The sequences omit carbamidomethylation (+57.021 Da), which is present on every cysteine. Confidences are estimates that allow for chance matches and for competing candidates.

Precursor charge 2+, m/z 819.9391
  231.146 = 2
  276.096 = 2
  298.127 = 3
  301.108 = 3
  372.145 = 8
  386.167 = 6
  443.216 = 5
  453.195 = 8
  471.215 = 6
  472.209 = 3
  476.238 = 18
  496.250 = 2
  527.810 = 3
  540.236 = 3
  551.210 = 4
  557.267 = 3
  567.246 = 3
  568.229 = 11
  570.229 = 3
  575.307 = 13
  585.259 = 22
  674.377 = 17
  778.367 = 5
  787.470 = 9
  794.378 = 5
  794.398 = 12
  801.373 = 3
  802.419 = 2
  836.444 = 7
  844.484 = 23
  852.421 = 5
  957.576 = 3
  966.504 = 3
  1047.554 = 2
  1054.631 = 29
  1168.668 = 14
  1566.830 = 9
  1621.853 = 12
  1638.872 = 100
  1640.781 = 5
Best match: AQGDVNPIGLVVSVDR (confident)
Mods: none; Elemental formula: C70H119N21O24; Matched intensity: 76%
Matched peaks:
  231.146 = 2 (unassigned)
  276.096 = 2 (unassigned)
  298.127 = 3 (unassigned)
  301.108 = 3 (unassigned)
  372.145 = 8 (b4)
  386.167 = 6 (GDVN internal)
  443.216 = 5 (unassigned)
  453.195 = 8 (unassigned)
  471.215 = 6 (b5)
  472.209 = 3 (unassigned)
  476.238 = 18 (y4)
  496.250 = 2 (unassigned)
  527.810 = 3 (y10^2)
  540.236 = 3 (unassigned)
  551.210 = 4 (unassigned)
  557.267 = 3 (a6)
  567.246 = 3 (b6-H2O)
  568.229 = 11 (b6-NH3)
  570.229 = 3 (unassigned)
  575.307 = 13 (y5)
  585.259 = 22 (b6)
  674.377 = 17 (y6)
  778.367 = 5 (b8-NH3)
  787.470 = 9 (y7)
  794.378 = 5 (unassigned)
  794.398 = 12 (unassigned)
  801.373 = 3 (unassigned)
  802.419 = 2 (unassigned)
  836.444 = 7 (unassigned)
  844.484 = 23 (y8)
  852.421 = 5 (b9)
  957.576 = 3 (y9)
  966.504 = 3 (unassigned)
  1047.554 = 2 (b11-NH3)
  1054.631 = 29 (y10)
  1168.668 = 14 (y11)
  1566.830 = 9 (unassigned)
  1621.853 = 12 (unassigned)
  1638.872 = 100 (precursor)
  1640.781 = 5 (unassigned)

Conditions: Proteolysis: trypsin.